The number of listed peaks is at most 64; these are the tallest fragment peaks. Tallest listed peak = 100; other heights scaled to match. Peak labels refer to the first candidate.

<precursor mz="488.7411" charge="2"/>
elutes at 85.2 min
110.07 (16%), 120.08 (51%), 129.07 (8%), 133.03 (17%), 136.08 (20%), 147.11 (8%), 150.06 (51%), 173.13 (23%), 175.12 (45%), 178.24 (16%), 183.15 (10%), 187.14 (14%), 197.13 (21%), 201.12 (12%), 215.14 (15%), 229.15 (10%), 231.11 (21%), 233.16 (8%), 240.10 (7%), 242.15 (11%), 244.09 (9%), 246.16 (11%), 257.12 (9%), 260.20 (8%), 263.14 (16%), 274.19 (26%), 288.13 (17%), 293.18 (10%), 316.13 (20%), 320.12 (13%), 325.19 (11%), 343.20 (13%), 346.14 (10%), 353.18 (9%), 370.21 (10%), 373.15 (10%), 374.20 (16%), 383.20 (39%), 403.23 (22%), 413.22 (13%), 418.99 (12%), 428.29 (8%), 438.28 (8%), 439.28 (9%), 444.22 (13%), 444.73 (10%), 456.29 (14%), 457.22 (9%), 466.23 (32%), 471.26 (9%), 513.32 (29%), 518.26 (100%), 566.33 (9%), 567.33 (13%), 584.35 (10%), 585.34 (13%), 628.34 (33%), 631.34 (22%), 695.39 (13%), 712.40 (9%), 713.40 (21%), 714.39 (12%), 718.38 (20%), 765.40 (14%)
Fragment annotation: 175.12 is y1 +R; 274.19 is y2 +V; 403.23 is y3 +E; 518.26 is y4 +D; 631.34 is y5 +L; 718.38 is y6 +S; 346.14 is b3 +(pyro)-QFS; 231.11 is a2; 120.08 is imm F
Potential peptides: {"(pyro)-QFSLDEVR": "very high, 99%"}
Chemical formula: C43H65N11O15
Calculated mass: 975.4662 Da
Precursor mass error: +1.5 ppm
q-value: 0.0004
Measured neutral mass: 975.468 Da
Order not shown by the fragments: Q1-F2

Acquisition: Sample source (organism): Moorella thermoacetica ATCC 39073. Experimental condition: strain: ATCC 39073. Protease for the digest: trypsin. Precursors were fragmented using HCD; instrument: Orbitrap Fusion Lumos.